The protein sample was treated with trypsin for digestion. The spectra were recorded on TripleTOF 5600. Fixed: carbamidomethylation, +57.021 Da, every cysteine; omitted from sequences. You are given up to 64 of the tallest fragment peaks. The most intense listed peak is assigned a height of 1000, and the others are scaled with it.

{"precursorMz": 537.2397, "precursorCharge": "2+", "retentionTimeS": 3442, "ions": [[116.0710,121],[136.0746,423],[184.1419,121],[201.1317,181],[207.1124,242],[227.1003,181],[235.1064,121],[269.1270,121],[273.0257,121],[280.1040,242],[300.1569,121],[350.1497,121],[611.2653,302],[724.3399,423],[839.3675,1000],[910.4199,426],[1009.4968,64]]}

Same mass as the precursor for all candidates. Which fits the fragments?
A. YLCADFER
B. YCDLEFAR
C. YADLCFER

C. Matched b and y ions by option: 1 for A, 1 for B and 3 for C.

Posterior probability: 0.99
Marked peaks: y6 (839.3675) | imm Y (136.0746) | y5 (724.3399) | a2 (207.1124) | b2 (235.1064)